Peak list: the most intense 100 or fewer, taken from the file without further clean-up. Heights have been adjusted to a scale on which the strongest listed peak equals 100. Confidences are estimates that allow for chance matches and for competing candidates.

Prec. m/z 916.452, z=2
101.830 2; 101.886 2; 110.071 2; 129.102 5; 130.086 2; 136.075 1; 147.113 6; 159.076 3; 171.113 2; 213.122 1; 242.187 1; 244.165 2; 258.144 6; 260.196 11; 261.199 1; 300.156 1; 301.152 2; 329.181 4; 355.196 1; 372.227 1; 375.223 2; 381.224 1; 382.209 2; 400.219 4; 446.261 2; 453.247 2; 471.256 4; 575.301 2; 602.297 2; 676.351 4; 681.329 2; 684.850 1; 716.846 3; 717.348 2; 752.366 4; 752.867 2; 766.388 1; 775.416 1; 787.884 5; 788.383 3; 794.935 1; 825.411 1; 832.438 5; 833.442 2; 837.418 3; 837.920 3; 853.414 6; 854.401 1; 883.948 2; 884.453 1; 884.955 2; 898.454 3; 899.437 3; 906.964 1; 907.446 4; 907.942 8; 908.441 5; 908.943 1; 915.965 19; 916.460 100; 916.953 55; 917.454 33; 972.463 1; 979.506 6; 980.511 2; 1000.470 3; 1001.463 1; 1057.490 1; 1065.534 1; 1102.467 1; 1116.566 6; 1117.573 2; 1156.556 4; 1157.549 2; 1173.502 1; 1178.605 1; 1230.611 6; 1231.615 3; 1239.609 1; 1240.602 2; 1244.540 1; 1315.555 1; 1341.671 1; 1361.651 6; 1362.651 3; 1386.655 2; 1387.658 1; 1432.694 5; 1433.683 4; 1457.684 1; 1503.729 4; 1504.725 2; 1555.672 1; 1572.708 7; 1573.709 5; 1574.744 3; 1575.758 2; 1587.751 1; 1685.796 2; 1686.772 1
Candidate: SAVAAAMNHFGVTEADLK
P(correct): 99%
Not ruled out: -
Elemental formula: C79H126N22O26S; Intensity explained: 83%; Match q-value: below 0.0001; Neutral mass: 1830.889 Da; Order not shown by the fragments: S1-A2
Matched peaks: 110.071 [imm H]; 129.102 [y(1)-H2O]; 130.086 [y(1)-NH3]; 147.113 [y(1)]; 159.076 [b(2)]; 171.113 [internal-AV]; 242.187 [y(2)-H2O]; 258.144 [b(3)]; 260.196 [y(2)]; 261.199 [y(2) iso1]; 300.156 [internal-ADL]; 329.181 [b(4)]; 372.227 [a(5)]; 375.223 [y(3)]; 382.209 [b(5)-H2O]; 400.219 [b(5)]; 446.261 [y(4)]; 453.247 [b(6)-H2O]; 471.256 [b(6)]; 575.301 [y(5)]; 602.297 [b(7)]; 676.351 [y(6)]; 681.329 [y(12)^2+]; 716.846 [y(13)^2+]; 717.348 [y(13)^2+ iso1]; 752.366 [y(14)^2+]; 752.867 [y(14)^2+ iso1]; 775.416 [y(7)]; 787.884 [y(15)^2+]; 788.383 [y(15)^2+ iso1]; 832.438 [y(8)]; 833.442 [y(8) iso1]; 837.418 [y(16)^2+]; 837.920 [y(16)^2+ iso1]; 907.446 [precursor-H2O^2+]; 907.942 [precursor-NH3^2+]; 908.441 [precursor-NH3^2+ iso1]; 908.943 [precursor-NH3^2+ iso2]; 916.460 [precursor^2+]; 916.953 [precursor^2+ iso1]; 917.454 [precursor^2+ iso2]; 979.506 [y(9)]; 980.511 [y(9) iso1]; 1000.470 [b(10)]; 1057.490 [b(11)]; 1116.566 [y(10)]; 1117.573 [y(10) iso1]; 1156.556 [b(12)]; 1157.549 [b(12) iso1]; 1230.611 [y(11)]; 1231.615 [y(11) iso1]; 1361.651 [y(12)]; 1362.651 [y(12) iso1]; 1386.655 [b(14)]; 1387.658 [b(14) iso1]; 1432.694 [y(13)]; 1457.684 [b(15)]; 1503.729 [y(14)]; 1504.725 [y(14) iso1]; 1555.672 [b(16)-NH3]; 1572.708 [b(16)]; 1573.709 [b(16) iso1]; 1685.796 [b(17)]

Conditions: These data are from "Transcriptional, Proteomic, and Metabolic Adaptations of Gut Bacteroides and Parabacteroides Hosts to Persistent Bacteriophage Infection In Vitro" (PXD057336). Enzymatic digestion was performed using trypsin. The instrument was Orbitrap Exploris 480, and the fragmentation method was HCD.